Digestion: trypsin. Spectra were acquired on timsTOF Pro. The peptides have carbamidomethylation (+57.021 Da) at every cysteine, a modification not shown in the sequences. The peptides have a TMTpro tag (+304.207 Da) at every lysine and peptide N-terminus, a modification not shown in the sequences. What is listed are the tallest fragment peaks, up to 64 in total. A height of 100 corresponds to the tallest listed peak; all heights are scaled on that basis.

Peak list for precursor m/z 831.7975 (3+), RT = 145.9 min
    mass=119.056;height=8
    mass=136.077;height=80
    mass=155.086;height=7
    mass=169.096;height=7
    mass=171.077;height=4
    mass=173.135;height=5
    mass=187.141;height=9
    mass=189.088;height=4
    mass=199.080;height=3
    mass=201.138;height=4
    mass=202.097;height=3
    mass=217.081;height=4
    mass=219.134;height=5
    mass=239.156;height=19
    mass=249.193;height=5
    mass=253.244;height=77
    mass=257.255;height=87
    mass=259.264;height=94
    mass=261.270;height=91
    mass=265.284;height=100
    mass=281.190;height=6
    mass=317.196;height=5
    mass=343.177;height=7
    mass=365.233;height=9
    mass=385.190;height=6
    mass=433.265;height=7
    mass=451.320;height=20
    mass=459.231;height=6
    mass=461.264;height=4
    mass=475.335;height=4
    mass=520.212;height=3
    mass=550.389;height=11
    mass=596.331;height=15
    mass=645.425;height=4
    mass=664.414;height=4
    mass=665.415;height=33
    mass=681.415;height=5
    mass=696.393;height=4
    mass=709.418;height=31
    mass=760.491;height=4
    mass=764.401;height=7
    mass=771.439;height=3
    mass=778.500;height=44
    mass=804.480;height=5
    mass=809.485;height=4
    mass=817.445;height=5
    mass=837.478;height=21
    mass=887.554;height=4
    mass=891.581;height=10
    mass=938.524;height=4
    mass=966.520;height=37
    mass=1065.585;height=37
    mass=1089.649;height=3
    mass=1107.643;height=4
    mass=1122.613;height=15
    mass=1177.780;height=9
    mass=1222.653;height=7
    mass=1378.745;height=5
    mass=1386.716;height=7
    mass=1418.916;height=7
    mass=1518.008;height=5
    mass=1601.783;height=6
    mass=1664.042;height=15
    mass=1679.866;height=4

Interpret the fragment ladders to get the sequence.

Precursor m/z 831.7975 at 3+ works out to 2492.371 Da neutral mass.

The y ladder begins at 19.018 (water plus a proton) and is read from the C-terminus:
y1 451.320: +432.302 = K(+304.21)
y2 550.389: +99.069 = V
y3 665.415: +115.026 = D
y4 778.500: +113.085 = L/I
y5 891.581: +113.081 = L/I
y7 1107.643: +216.062 = a gap, perhaps D + T, or E + S
Mass difference, last y ion to MH+: 1385.73 = an open gap

b ladder from the N-terminus, baseline proton = 1.007:
b1 433.265: +432.258 = Q with the terminal +304.21
b2 596.331: +163.066 = Y
b3 709.418: +113.087 = L/I
b4 837.478: +128.060 = Q
b5 966.520: +129.042 = E
b6 1065.585: +99.065 = V
b7 1122.613: +57.028 = G
b9 1386.716: +264.103 = a gap, perhaps T + Y

So far the sequence reads QYLQEVG{264.103}{216.062}LLDVK, with masses in place of the unread parts. Any L could be I.

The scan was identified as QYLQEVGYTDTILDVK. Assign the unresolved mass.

Gap 264.103 -> YT (264.111)
Gap 216.062 -> DT (216.075)
Total: 2492.366 Da calculated, 2492.371 Da from the precursor.

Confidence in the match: 0.99
Ion assignments: 451.320: y1 +K | 550.389: y2 +V | 665.415: y3 +D | 778.500: y4 +L | 891.581: y5 +I | 1107.643: y7 +DT | 433.265: b1 +Q | 596.331: b2 +Y | 709.418: b3 +L | 837.478: b4 +Q | 966.520: b5 +E | 1065.585: b6 +V | 1122.613: b7 +G | 1386.716: b9 +YT | 760.491: y4-H2O | 1089.649: y7-H2O | 681.415: a3 | 809.485: a4 | 938.524: a5 | 136.077: imm. Y